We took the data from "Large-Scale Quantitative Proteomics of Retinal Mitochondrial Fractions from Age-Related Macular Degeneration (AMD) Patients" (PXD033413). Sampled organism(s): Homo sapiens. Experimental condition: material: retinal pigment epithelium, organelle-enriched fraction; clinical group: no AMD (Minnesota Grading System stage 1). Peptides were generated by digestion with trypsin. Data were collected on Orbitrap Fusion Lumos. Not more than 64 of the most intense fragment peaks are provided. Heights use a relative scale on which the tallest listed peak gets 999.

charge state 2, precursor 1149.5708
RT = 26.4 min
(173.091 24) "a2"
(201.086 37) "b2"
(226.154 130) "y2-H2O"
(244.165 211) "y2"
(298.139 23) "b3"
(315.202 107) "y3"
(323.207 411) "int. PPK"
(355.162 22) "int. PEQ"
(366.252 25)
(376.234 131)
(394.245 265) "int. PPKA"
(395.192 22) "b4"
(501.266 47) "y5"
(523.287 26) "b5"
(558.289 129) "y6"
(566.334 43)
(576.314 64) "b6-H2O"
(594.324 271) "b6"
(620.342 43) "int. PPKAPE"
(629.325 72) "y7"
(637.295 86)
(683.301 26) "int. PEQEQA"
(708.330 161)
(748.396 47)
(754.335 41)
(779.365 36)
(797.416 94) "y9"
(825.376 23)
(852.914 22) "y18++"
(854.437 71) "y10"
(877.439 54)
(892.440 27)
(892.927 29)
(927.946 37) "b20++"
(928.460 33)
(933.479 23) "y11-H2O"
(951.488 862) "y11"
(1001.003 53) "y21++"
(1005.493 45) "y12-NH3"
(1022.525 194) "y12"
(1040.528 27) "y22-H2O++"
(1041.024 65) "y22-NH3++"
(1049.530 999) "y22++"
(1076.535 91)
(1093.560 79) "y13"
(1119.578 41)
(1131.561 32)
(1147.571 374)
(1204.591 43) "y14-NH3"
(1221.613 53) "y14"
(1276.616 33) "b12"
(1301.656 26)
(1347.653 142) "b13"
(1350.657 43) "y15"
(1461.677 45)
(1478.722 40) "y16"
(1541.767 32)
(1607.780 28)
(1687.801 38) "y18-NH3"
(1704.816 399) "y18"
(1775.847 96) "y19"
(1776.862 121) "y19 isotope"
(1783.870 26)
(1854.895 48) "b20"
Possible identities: {"AEPPKAPEQEQAAPGPAAGGEAPK": "99%"}
Chemical formula: C99H156N28O35
Share of listed intensity explained: 80%
Backbone bonds with an ion: 19 of 23
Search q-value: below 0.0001
Observed mass: 2297.127 Da